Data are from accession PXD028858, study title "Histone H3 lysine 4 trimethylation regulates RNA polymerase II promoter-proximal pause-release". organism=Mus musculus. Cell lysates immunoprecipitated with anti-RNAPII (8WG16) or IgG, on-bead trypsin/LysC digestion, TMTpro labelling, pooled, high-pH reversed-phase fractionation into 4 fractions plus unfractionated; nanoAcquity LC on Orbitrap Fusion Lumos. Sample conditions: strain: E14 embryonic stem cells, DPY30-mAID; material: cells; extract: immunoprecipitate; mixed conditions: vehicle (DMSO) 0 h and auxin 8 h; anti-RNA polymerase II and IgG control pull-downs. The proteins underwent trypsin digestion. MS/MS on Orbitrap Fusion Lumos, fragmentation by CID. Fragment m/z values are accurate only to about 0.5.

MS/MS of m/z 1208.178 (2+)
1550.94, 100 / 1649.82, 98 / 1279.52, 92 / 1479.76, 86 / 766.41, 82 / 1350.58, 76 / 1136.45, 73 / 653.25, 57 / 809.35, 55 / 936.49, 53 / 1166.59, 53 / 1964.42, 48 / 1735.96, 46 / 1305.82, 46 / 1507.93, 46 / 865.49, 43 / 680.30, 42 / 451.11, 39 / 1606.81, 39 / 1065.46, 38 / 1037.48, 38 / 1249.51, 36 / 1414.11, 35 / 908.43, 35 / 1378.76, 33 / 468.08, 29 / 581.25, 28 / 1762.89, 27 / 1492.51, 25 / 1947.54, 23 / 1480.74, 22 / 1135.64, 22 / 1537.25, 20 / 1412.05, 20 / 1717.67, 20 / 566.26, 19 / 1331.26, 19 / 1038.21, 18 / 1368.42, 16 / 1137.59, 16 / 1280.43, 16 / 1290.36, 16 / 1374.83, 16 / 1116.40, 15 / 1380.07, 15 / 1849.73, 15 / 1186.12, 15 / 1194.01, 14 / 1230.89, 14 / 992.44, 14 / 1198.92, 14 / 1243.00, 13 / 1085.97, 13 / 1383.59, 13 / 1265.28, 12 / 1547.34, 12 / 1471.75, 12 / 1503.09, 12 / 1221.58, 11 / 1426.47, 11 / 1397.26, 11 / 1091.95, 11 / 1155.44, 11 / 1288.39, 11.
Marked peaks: 451.11 is y1, 468.08 is b1, 566.26 is y2, 581.25 is b2, 653.25 is y3, 680.30 is b3, 766.41 is y4, 809.35 is b4, 865.49 is y5, 908.43 is b5, 936.49 is y6, 1037.48 is b6, 1065.46 is y7, 1136.45 is y8, 1137.59 is y8 13C, 1166.59 is b7, 1198.92 is precursor-H2O++, 1249.51 is y9, 1279.52 is b8, 1280.43 is b8 13C, 1350.58 is b9, 1378.76 is y10, 1479.76 is b10, 1480.74 is b10 13C, 1507.93 is y11, 1550.94 is b11, 1606.81 is y12, 1649.82 is b12, 1735.96 is y13, 1762.89 is b13, 1849.73 is b14
Call: [+304.2071]-YLVEVEELAEAVLSDK[+304.2071] (near certain)
Mods: a TMTpro tag on the N-terminus and a TMTpro tag on K16
Calculated mass: 2414.3442 Da
Intensity explained: 71%
Bond coverage: 15 of 15
Protein: p53 and DNA damage-regulated protein 1 (Pdrg1, P59048)
Position in protein: 12-27
Taxon: Mus musculus
Observed mass: 2414.341 Da
Residues whose order the peaks leave open: none